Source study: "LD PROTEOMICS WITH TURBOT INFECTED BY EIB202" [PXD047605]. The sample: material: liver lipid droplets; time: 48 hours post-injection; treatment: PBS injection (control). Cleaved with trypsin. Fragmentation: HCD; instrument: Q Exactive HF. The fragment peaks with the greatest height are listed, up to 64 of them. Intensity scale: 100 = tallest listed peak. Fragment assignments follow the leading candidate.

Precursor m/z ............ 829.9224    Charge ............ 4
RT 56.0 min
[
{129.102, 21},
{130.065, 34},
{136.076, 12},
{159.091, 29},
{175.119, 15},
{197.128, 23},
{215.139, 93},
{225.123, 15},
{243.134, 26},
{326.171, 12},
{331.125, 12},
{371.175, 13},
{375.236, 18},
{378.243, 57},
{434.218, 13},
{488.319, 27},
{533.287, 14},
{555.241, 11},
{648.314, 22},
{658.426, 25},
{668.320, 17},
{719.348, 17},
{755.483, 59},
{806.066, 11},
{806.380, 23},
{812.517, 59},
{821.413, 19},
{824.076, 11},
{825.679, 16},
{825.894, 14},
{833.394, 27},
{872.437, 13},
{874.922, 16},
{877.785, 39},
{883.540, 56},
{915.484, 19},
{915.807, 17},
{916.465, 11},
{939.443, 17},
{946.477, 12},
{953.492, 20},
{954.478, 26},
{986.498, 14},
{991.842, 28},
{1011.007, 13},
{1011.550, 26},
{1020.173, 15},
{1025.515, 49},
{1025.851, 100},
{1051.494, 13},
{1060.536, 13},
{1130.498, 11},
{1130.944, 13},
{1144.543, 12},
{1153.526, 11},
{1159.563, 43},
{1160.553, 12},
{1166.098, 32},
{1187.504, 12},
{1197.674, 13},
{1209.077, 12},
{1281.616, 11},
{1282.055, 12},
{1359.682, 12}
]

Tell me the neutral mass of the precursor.
Take the m/z, subtract 1.00728, multiply what remains by 4, and you get 3315.660 Da.

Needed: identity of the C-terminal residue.
Residue: arginine (R).

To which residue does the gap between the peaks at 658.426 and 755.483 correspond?
For a gap of 97.057, the match is proline (P), with residue mass 97.053.

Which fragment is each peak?
159.091 (immonium W); 175.119 (y1); 215.139 (a2); 225.123 (b2-H2O); 243.134 (b2); 326.171 (b3-H2O); 331.125 (internal TDN); 375.236 (y3); 378.243 (y7++); 488.319 (y4); 555.241 (b5-H2O); 658.426 (y6); 668.320 (b6-H2O); 755.483 (y7); 877.785 (y23+++); 883.540 (y9); 915.484 (y24+++); 953.492 (y25+++); 954.478 (y16++); 986.498 (b9); 991.842 (y26+++); 1011.007 (y17++); 1025.515 (y27+++); 1025.851 (y27+++ isotope); 1051.494 (b18-H2O++); 1060.536 (y18++); 1144.543 (b19-H2O++); 1153.526 (b19++); 1166.098 (y20++); 1197.674 (y11); 1209.077 (b20-NH3++); 1281.616 (b22++)

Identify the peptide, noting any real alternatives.
ELTDNLGDKPNVIC[+57.0215]HFHEWQAGPGLILSR [99%]

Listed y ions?
y1, y3, y4, y6, y7, y9, y11, y16, y17, y18, y20, y23, y24, y25, y26 and y27.

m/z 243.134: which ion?
The peak at m/z 243.134 is assigned to b2, which represents the first 2 residues (EL), charge 1+.

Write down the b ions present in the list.
b2, b9, b19 and b22.

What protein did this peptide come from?
Glycogen [starch] synthase (SMAX5B_007693, A0A2U9B260), residues 166 to 194; it is shared, with other genes numbering 3.